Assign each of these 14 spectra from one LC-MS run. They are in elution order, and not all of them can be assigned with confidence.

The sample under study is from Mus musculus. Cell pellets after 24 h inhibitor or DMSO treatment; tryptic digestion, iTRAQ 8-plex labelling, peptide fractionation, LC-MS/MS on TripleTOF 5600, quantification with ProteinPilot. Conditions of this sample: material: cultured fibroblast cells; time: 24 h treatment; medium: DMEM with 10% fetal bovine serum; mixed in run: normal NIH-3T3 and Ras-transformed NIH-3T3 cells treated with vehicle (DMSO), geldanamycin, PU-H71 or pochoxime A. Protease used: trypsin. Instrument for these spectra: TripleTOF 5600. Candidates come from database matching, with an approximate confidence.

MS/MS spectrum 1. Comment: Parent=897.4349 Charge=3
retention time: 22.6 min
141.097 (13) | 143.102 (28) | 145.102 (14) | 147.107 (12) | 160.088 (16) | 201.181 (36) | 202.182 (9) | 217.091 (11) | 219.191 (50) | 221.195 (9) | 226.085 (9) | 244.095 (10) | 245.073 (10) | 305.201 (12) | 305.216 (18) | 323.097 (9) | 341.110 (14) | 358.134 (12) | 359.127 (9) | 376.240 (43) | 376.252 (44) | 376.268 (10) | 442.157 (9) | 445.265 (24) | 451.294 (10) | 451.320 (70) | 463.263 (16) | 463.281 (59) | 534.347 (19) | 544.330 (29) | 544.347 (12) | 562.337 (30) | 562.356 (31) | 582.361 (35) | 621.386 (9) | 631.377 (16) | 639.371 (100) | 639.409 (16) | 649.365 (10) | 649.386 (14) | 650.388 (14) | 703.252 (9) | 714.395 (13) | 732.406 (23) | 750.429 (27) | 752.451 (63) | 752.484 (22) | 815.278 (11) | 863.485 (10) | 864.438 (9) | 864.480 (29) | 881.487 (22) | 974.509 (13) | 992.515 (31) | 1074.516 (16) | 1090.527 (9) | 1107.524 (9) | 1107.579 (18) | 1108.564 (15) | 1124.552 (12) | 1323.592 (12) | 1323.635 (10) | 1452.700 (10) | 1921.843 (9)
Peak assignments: 451.320 y1 +K[+304.2054], 582.361 y2 +M, 639.371 y3 +G, 752.451 y4 +L, 376.252 b1 +[+304.2054]-A, 463.281 b2 +S, 562.356 b3 +V, 649.386 b4 +S, 750.429 b5 +T, 864.480 b6 +N, 992.515 b7 +Q, 1107.579 b8 +D, 1323.635 b10 +TD, 1452.700 b11 +E, 863.485 y5-H2O, 445.265 b2-H2O, 544.347 b3-H2O, 631.377 b4-H2O, 732.406 b5-H2O, 974.509 b7-H2O, 1090.527 b8-NH3, 1921.843 b15-NH3, 534.347 a3, 621.386 a4, 244.095 internal QD, 305.216 cleaved tag
Sequence: [+304.2054]-ASVSTNQDTDENDQELGMK[+304.2054] (confidence 0.99)
Formula: C95[13C]14H180N30[15N]2O44S | Precursor mass error: -5.0 ppm | Organism: Mus musculus | Stretches of unproven order: T9-D10, N12-E15

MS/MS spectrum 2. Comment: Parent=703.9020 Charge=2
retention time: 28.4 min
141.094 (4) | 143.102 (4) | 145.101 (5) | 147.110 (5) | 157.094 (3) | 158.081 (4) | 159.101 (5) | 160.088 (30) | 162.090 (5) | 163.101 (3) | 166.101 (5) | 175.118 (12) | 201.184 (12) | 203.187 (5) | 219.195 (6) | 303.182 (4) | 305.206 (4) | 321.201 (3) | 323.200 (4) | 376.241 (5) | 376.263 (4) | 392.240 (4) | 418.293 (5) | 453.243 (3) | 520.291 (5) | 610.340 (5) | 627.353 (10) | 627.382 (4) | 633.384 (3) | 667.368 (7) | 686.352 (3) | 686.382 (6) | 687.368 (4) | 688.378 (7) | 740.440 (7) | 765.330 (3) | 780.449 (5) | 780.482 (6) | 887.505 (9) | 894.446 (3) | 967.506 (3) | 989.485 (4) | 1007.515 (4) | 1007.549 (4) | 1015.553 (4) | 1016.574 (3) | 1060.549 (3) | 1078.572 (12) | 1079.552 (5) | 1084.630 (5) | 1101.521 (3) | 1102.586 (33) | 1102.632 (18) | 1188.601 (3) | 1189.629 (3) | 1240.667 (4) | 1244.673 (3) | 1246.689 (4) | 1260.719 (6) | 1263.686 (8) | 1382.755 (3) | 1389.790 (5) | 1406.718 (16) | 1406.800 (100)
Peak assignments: 175.118 y1 +R, 627.353 y5, 740.440 y6 +L, 887.505 y7 +F, 1015.553 y8 +Q, 392.240 b1 +[+304.2054]-S, 667.368 b3 +QF, 780.449 b4 +L, 1406.800 parent
Sequence: [+304.2054]-SQFLPINQR (confidence 0.90)
Formula: C56[13C]7H103N18[15N]O17 | Precursor mass error: -6.4 ppm | Stretches of unproven order: P5-Q8

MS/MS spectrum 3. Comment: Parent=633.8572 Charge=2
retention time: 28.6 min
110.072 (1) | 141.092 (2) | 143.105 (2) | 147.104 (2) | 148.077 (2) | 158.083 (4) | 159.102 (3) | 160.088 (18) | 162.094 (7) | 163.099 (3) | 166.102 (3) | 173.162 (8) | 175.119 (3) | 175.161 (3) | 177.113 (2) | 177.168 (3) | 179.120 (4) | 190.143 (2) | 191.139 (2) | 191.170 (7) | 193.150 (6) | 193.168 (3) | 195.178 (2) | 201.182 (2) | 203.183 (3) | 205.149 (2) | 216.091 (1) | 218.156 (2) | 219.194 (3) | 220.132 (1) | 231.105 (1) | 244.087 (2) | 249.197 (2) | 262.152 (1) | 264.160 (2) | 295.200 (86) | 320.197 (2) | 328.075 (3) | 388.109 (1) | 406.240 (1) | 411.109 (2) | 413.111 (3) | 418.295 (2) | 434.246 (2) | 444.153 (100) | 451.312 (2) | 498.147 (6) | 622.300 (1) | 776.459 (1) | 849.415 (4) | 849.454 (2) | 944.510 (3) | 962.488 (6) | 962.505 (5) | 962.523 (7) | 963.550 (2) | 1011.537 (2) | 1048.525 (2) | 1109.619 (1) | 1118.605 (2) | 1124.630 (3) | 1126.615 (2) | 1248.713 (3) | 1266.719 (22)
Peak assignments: 175.119 y1 +R, 622.300 y4 +RMC[+57.0215], 849.415 y6 +AR, 418.295 b1 +[+304.2054]-L, 1266.719 parent
Sequence: [+304.2054]-LARRMC[+57.0215]R (confidence 0.50); or [+304.2054]-LNIMTAGSR (confidence 0.10); or something else (confidence 0.40)
More than one peptide fits the precursor and some of the fragments.

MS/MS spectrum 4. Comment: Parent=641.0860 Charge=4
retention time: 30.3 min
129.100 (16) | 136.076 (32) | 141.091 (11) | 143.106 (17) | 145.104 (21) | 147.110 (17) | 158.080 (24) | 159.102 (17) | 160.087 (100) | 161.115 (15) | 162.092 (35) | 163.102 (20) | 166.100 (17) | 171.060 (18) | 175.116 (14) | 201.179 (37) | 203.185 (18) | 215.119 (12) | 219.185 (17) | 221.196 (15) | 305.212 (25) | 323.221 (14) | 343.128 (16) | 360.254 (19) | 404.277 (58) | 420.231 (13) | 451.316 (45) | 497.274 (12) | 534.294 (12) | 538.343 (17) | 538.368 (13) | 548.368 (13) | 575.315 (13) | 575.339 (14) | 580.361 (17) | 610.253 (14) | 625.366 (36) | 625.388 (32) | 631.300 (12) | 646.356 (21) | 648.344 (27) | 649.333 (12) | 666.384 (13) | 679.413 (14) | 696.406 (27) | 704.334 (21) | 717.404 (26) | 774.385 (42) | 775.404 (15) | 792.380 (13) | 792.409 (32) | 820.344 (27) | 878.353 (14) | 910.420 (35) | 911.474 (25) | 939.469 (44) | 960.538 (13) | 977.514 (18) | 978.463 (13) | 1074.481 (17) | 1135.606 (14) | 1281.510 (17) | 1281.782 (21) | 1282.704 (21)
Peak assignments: 451.316 y1 +K[+304.2054], 538.343 y2 +S, 625.388 y3 +S, 696.406 y4 +A, 404.277 b1 +[+304.2054]-V, 648.344 b3 +ED, 792.409 b5 +GS, 939.469 b6 +F, 774.385 b5-H2O, 911.474 a6, 305.212 cleaved tag
Sequence: [+304.2054]-VEDGSFPGGGNTGSVSLASSK[+304.2054] (confidence 0.90)
Formula: C95[13C]14H177N29[15N]2O39 | Precursor mass error: -3.2 ppm | Organism: Mus musculus | Stretches of unproven order: E2-D3, G4-S5, P7-L17

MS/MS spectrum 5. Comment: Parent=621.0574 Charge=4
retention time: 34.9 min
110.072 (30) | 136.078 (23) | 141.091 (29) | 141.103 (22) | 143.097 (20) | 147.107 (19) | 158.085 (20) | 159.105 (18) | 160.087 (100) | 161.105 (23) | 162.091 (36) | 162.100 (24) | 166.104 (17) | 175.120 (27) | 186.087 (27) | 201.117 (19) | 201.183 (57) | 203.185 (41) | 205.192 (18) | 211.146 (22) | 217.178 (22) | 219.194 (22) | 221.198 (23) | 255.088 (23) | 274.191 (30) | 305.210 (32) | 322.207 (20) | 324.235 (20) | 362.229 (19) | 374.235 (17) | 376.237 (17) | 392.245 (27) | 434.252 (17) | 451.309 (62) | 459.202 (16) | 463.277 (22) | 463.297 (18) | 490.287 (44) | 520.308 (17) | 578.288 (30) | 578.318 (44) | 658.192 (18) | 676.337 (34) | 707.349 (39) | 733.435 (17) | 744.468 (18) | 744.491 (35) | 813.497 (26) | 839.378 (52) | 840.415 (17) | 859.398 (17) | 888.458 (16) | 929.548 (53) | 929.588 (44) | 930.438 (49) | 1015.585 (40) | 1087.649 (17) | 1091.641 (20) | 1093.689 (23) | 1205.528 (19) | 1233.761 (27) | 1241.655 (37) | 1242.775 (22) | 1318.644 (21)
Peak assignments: 175.120 y1 +R, 274.191 y2 +V, 676.337 y6, 839.378 y7 +Y, 1318.644 y12, 392.245 b1 +[+304.2054]-S, 463.277 b2 +A, 578.318 b3 +D, 707.349 b4 +E, 110.072 imm H, 136.078 imm Y
Sequence: [+304.2054]-SADESGQALLAASHYASDEVR (confidence 0.90)
Formula: C97[13C]7H165N30[15N]O39 | Precursor mass error: -3.3 ppm | Organism: Mus musculus | Stretches of unproven order: S5-L9, L10-H14, A16-E19

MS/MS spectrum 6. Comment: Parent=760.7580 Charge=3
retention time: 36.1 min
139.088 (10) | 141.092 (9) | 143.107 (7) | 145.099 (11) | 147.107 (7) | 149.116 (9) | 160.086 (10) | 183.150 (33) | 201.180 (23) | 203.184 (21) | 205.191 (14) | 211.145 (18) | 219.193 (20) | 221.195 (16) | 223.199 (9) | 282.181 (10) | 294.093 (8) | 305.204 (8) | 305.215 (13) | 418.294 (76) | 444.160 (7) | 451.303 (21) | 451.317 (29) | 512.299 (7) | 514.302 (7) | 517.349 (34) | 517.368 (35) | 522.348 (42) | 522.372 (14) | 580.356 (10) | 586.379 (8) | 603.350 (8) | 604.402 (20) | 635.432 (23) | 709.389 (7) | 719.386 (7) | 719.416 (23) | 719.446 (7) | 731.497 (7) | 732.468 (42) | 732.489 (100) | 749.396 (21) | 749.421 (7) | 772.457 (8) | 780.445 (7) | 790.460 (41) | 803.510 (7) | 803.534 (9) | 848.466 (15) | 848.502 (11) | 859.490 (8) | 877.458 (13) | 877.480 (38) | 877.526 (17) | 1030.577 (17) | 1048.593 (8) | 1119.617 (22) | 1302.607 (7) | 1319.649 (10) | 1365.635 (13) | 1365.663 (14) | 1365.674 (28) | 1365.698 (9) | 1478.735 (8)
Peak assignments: 451.317 y1 +K[+304.2054], 580.356 y2 +E, 780.445 y4 +AE, 1119.617 y7 +PLE, 749.421 b4, 848.466 b5 +V, 1048.593 b7 +IS, 603.350 b3-H2O, 1030.577 b7-H2O
Sequence: [+304.2054]-SQTQVISIPLEAEEK[+304.2054] (confidence 0.90)
Formula: C86[13C]14H170N24[15N]2O33 | Precursor mass error: -13.7 ppm | Organism: Mus musculus | Stretches of unproven order: S1-Q4, I6-S7, P9-E11, A12-E13

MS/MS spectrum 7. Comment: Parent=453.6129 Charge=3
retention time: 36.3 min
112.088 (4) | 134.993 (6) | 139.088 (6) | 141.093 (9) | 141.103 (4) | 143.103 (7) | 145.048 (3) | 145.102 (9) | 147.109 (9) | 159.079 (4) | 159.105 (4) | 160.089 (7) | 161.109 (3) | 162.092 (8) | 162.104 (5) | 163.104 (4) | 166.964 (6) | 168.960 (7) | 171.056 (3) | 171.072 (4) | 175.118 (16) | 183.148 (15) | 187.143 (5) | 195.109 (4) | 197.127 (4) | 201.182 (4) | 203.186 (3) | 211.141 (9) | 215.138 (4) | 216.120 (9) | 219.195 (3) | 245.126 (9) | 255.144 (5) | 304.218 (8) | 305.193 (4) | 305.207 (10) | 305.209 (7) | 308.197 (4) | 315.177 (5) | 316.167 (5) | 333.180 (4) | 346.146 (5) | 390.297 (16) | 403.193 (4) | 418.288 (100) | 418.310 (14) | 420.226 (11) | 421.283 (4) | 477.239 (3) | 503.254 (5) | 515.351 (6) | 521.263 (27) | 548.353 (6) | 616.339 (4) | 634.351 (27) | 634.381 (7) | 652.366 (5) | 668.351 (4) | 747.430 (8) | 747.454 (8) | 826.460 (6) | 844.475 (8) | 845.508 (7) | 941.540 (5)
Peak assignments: 175.118 y1 +R, 420.226 y4 +SAS, 521.263 y5 +T, 634.351 y6 +L, 747.430 y7 +I, 844.475 y8 +P, 941.540 y9 +P, 515.351 b2 +[+304.2054]-LP, 245.126 y2-NH3, 315.177 y3-H2O, 316.167 y3-NH3, 403.193 y4-NH3, 503.254 y5-H2O, 616.339 y6-H2O, 390.297 a1, 308.197 internal PPI, 112.088 imm R-NH3, 305.209 cleaved tag
Sequence: [+304.2054]-LPPILTSASR (confidence 0.99)
Formula: C54[13C]7H107N16[15N]O17 | Precursor mass error: -4.9 ppm | Organism: Mus musculus | Stretches of unproven order: S7-S9

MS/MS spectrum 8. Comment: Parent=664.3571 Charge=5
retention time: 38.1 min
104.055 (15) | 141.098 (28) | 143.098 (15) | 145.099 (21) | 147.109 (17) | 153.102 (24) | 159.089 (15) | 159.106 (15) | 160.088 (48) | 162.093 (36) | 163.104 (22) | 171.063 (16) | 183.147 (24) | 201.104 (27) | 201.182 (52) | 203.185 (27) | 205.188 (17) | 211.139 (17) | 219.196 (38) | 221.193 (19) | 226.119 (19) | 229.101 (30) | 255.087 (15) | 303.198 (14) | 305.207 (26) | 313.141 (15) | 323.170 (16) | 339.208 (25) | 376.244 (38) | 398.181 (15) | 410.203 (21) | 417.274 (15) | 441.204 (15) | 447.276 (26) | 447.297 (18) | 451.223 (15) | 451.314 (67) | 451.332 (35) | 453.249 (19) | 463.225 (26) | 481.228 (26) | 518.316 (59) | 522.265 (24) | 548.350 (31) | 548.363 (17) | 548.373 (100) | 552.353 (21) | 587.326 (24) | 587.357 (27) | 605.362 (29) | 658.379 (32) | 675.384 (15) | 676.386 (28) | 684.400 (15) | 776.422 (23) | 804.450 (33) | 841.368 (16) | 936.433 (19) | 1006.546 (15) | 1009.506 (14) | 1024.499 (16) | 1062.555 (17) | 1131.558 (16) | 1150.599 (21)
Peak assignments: 451.314 y1 +K[+304.2054], 548.373 y2 +P, 376.244 b1 +[+304.2054]-A, 447.276 b2 +A, 518.316 b3 +A, 605.362 b4 +S, 676.386 b5 +A, 804.450 b6 +Q, 1150.599 b10, 675.384 y10-NH3 2+, 587.357 b4-H2O, 658.379 b5-H2O, 1062.555 b9-NH3, 323.170 internal PPQ, 410.203 internal PPQS, 104.055 imm M
Sequence: [+304.2054]-AAASAQTSSAVETLPMMPPQSAPIQPK[+304.2054] (confidence 0.90)
Formula: C130[13C]14H241N37[15N]2O45S2 | Precursor mass error: -3.9 ppm | Organism: Mus musculus | Stretches of unproven order: T7-A10, V11-Q25

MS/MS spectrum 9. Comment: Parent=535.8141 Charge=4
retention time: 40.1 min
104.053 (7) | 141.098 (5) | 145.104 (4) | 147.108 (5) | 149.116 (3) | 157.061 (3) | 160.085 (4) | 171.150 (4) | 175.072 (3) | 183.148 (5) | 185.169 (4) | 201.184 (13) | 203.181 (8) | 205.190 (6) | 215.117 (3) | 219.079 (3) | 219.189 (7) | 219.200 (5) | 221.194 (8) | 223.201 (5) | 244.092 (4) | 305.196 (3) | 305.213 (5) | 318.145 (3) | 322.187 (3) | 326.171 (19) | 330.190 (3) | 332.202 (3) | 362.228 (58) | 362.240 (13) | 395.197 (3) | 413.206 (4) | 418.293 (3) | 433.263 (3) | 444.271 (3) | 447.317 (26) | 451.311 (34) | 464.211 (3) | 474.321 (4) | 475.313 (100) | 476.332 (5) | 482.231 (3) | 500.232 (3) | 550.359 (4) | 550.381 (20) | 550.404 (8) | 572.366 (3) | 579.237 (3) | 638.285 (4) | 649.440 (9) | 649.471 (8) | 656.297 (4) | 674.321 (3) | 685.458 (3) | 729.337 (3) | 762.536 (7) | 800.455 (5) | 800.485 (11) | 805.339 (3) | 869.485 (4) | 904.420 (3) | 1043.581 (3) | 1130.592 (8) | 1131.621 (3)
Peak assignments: 451.311 y1 +K[+304.2054], 550.381 y2 +V, 649.440 y3 +V, 762.536 y4 +I, 362.228 b1 +[+304.2054]-G, 475.313 b2 +I, 572.366 b3 +P, 685.458 b4 +L, 800.485 b5 +D, 869.485 b6-H2O, 1043.581 b8-H2O, 1130.592 b9-H2O, 447.317 a2, 157.061 internal SS-H2O, 175.072 internal SS, 219.079 internal SM, 318.145 internal SMV, 500.232 internal PLDSS, 104.053 imm M
Sequence: [+304.2054]-GIPLDSSSSMVIVVK[+304.2054] (confidence 0.99)
Formula: C81[13C]14H166N22[15N]2O28S | Precursor mass error: -7.5 ppm | Organism: Mus musculus | Stretches of unproven order: S6-V11

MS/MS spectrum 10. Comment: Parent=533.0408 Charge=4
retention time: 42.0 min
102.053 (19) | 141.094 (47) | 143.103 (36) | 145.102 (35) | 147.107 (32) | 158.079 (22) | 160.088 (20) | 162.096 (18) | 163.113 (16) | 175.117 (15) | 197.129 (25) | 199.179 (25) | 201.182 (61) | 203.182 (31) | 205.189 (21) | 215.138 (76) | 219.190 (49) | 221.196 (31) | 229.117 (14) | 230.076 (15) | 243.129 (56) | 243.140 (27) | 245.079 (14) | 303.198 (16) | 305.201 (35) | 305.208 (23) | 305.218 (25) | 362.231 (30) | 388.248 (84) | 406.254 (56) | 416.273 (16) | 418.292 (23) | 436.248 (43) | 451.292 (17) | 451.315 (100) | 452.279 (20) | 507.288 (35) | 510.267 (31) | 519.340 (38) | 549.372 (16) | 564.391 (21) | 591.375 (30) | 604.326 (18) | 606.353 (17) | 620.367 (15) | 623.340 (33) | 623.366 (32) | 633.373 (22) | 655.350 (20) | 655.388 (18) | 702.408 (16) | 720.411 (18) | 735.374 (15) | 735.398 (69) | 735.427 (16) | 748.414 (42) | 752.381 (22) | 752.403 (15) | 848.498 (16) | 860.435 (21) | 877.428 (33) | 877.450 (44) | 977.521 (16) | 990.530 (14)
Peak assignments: 451.315 y1 +K[+304.2054], 406.254 b1 +[+304.2054]-T, 519.340 b2 +L, 633.373 b3 +N, 748.414 b4 +D, 877.450 b5 +E, 990.530 b6 +L, 591.375 y3-CH4SO, 860.435 b5-NH3, 720.411 a4, 102.053 imm E, 305.208 cleaved tag
Sequence: [+304.2054]-TLNDELEIIEGM[+15.9949]K[+304.2054] (confidence 0.99)
Formula: C78[13C]14H157N21[15N]2O31S | Precursor mass error: -9.7 ppm | Organism: Mus musculus | Stretches of unproven order: E7-M12

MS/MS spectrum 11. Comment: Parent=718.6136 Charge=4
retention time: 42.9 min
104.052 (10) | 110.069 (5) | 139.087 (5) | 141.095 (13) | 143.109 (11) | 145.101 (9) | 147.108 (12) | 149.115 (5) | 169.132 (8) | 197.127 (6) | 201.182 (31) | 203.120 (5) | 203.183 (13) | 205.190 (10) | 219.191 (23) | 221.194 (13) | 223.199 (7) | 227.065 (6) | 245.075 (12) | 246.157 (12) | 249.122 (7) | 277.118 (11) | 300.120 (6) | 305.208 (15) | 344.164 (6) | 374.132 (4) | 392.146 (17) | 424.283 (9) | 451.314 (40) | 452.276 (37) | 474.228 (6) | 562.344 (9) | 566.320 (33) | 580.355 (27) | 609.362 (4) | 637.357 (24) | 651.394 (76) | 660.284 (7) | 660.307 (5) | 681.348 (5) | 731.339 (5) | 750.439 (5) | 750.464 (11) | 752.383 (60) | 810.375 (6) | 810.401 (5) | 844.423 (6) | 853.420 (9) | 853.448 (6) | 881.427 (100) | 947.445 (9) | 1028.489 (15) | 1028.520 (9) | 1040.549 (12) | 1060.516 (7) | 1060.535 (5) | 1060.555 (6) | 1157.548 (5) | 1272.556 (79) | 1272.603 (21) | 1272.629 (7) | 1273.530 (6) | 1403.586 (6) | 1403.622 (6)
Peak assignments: 246.157 y2 +AR, 660.284 y6, 731.339 y7 +A, 844.423 y8 +I, 1040.549 y10 +PV, 452.276 b1 +[+304.2054]-F, 566.320 b2 +N, 681.348 b3 +D, 810.401 b4 +E, 947.445 b5 +H, 474.228 b5 2+, 1060.535 b6 +I, 1272.629 b8 +PD, 810.375 b11 2+ +SPY, 424.283 a1, 110.069 imm H
Sequence: [+304.2054]-FNDEHIPDSPYLVPVIAPSDDAR (confidence 0.99)
Formula: C122[13C]7H195N32[15N]O41 | Precursor mass error: -4.9 ppm | Organism: Mus musculus | Stretches of unproven order: P7-D8, S9-Y11, L12-V13, P14-V15, P18-D21, A22-R23

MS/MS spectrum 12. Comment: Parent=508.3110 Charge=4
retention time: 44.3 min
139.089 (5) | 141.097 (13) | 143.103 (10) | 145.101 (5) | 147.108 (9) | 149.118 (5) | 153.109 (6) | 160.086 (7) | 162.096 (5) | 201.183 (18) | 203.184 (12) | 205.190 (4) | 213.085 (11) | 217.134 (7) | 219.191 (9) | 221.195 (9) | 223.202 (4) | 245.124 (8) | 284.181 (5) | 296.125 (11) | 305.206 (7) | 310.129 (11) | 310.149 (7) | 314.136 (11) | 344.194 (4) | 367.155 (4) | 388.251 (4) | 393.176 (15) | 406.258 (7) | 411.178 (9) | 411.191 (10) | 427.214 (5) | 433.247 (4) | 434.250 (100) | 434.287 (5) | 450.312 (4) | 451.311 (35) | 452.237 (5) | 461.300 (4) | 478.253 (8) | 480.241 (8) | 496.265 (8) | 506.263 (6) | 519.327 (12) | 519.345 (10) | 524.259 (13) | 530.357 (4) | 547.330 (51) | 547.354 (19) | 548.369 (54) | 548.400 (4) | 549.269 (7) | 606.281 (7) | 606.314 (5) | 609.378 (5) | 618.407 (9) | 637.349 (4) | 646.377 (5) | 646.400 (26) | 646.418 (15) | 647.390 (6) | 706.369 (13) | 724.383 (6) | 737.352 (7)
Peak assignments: 451.311 y1 +K[+304.2054], 548.369 y2 +P, 434.250 b1 +[+304.2054]-E, 547.330 b2 +L, 646.400 b3 +V, 434.287 y1-NH3, 530.357 y2-H2O, 406.258 a1, 519.345 a2, 618.407 a3, 213.085 internal PD, 427.214 internal PDTL, 637.349 internal PPDTLL
Sequence: [+304.2054]-ELVPPDTLLSLPK[+304.2054] (confidence 0.90)
Formula: C80[13C]14H160N20[15N]2O26 | Precursor mass error: -6.7 ppm | Organism: Mus musculus | Stretches of unproven order: P4-L11

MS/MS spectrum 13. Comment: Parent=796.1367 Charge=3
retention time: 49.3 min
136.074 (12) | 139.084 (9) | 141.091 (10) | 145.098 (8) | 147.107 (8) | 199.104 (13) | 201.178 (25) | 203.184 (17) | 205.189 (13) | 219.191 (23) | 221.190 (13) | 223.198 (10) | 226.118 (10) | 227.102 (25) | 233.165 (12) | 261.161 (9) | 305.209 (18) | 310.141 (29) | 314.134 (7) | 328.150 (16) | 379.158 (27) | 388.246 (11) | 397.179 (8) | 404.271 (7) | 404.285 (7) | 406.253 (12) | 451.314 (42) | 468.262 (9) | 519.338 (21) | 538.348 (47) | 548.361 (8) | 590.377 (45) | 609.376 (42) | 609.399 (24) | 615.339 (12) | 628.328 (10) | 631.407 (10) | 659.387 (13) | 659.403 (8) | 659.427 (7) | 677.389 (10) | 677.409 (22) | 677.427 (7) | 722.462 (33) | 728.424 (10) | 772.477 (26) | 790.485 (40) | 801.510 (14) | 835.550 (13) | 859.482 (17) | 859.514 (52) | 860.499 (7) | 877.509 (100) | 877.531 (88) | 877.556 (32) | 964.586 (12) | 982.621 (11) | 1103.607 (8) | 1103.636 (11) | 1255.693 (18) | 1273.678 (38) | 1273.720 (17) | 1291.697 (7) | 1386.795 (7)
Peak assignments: 451.314 y1 +K[+304.2054], 538.348 y2 +S, 609.376 y3 +A, 722.462 y4 +I, 835.550 y5 +I, 982.621 y6 +F, 548.361 y7 2+ +L, 406.253 b1 +[+304.2054]-T, 519.338 b2 +L, 590.377 b3 +A, 677.409 b4 +S, 790.485 b5 +L, 877.531 b6 +S, 1103.636 b8 +PE, 1291.697 b10 +TS, 261.161 y2-NH3 2+, 659.403 b4-H2O, 772.477 b5-H2O, 859.514 b6-H2O, 1273.678 b10-H2O, 1386.795 b11-H2O, 227.102 internal PE, 314.134 internal SPE, 328.150 internal PET, 305.209 cleaved tag
Sequence: [+304.2054]-TLASLSPETSLFIIASK[+304.2054] (confidence 0.99)
Formula: C95[13C]14H184N24[15N]2O32 | Precursor mass error: -4.1 ppm | Stretches of unproven order: P7-E8, T9-S10

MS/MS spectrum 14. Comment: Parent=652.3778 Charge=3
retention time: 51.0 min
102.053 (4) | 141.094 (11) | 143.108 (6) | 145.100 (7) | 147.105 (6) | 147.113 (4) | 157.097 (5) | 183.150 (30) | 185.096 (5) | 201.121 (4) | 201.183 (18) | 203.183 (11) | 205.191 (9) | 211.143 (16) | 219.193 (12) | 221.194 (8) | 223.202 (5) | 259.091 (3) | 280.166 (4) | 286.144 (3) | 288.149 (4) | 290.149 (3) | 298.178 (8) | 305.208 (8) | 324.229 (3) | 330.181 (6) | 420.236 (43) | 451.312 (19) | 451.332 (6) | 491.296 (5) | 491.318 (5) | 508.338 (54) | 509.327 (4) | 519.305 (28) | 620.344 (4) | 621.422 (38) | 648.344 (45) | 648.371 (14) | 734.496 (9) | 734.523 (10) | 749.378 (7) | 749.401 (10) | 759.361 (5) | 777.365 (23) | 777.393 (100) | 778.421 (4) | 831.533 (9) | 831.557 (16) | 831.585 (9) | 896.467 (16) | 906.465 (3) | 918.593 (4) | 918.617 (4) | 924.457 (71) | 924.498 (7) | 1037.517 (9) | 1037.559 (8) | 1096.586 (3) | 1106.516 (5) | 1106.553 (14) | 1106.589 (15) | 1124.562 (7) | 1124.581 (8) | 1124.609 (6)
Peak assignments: 451.312 y1 +K[+304.2054], 508.338 y2 +G, 621.422 y3 +L, 734.496 y4 +L, 831.557 y5 +P, 918.593 y6 +S, 420.236 b1 +[+304.2054]-D, 519.305 b2 +V, 648.344 b3 +E, 777.393 b4 +E, 924.457 b5 +F, 1037.559 b6 +L, 1124.581 b7 +S, 906.465 b5-H2O, 1106.553 b7-H2O, 491.318 a2, 620.344 a3, 749.401 a4, 896.467 a5, 183.150 internal PL-CO, 201.121 internal LS, 211.143 internal PL, 259.091 internal EE, 324.229 internal PLL, 102.053 imm E
Sequence: [+304.2054]-DVEEFLSPLLGK[+304.2054] (confidence 0.99)
Formula: C76[13C]14H147N19[15N]2O26 | Precursor mass error: -6.2 ppm | Organism: Mus musculus | Stretches of unproven order: none